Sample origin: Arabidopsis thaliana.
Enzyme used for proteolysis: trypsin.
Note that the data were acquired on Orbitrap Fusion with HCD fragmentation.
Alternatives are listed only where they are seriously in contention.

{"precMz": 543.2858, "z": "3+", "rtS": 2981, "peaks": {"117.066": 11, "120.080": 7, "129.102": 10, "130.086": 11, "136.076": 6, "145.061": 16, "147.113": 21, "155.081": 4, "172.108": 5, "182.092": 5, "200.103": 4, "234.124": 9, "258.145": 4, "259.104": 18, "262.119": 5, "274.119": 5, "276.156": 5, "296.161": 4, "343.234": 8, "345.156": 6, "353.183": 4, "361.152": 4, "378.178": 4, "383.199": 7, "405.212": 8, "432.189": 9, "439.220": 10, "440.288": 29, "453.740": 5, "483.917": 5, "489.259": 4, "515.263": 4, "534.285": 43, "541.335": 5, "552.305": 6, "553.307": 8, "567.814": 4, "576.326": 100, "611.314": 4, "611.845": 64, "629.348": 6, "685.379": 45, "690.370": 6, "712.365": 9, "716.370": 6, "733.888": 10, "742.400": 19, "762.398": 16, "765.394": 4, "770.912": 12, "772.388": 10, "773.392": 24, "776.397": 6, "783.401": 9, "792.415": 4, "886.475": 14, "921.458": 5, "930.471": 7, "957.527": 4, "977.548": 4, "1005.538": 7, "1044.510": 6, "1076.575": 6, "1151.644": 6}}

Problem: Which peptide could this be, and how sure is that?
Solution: SGNFAPIRDETPPVK - 0.99

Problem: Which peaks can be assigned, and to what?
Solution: y10^2 = 576.326, y11^2 = 611.845, y12^2 = 685.379, y4 = 440.288, y1 = 147.113, y13^2 = 742.400, b3 = 259.104, y14-NH3^2 = 762.398, b2 = 145.061, y14^2 = 770.912, y1-NH3 = 130.086, a2 = 117.066, y13-NH3^2 = 733.888, y1-H2O = 129.102, int. PIRDET = 712.365, int. NF-CO = 234.124, y3 = 343.234, immonium F = 120.080, y10 = 1151.644, y5 = 541.335, int. NF = 262.119, y10-NH3^2 = 567.814, int. TPP = 296.161, int. PIRDE = 611.314

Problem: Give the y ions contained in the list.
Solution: y1, y3, y4, y5, y10, y11, y12, y13 and y14.

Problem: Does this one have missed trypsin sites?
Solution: Missed cleavages: 1; C-terminal to R8.